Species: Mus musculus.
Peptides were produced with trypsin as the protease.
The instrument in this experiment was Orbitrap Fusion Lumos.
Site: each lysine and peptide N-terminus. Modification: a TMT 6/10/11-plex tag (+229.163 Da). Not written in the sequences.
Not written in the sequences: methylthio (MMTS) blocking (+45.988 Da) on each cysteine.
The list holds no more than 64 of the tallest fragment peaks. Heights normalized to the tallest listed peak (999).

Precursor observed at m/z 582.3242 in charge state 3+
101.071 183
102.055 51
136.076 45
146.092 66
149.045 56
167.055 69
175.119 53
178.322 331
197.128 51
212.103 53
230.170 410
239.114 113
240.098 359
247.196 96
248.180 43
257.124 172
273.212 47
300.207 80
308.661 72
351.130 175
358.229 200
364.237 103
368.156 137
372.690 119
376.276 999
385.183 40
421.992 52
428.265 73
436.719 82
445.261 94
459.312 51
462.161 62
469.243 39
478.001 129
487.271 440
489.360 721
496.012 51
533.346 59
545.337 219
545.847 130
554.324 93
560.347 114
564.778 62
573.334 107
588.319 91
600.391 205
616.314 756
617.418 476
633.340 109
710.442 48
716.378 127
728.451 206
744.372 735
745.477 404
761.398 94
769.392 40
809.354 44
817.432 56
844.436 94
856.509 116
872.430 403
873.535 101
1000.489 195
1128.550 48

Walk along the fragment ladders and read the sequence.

Precursor: m/z 582.3242; charge: 3+; neutral mass: 1743.951 Da.

Series: y; read from: C-terminus; start: water plus a proton (19.018):
y1 376.276: +357.258 = K(+229.16)
y2 489.360: +113.084 = L/I
y3 617.418: +128.058 = Q
y4 745.477: +128.059 = Q
y5 873.535: +128.058 = Q
From the final y ion to the whole peptide (MH+): 871.42 = unidentified residues

With a proton (1.007) as the starting point, the b ladder from the N-terminus reads:
b1 358.229: +357.222 = Q with the terminal +229.16
b2 487.271: +129.042 = E
b3 616.314: +129.043 = E
b4 744.372: +128.058 = Q
b5 872.430: +128.058 = Q
b6 1000.489: +128.059 = Q
b7 1128.550: +128.061 = Q
Remainder from the last b ion to MH+ minus water: 598.40 = unidentified residues

Peptide matched to the spectrum: QEEQQQQQLK, computed mass 1743.952 Da. The masses do not tell L from I, so that choice is not read from the ladders.

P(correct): 99%
Fragment matches: imm(Q) 101.07; imm(E) 102.06; intact tag 230.17; internal QQ 257.12; b1 358.23; y1 376.28; internal QQQ 385.18; b2 487.27; y2 489.36; a3 588.32; y3-NH3 600.39; b3 616.31; y3 617.42; a4 716.38; y4-NH3 728.45; b4 744.37; y4 745.48; a5 844.44; y5-NH3 856.51; b5 872.43; y5 873.54; b6 1000.49; b7 1128.55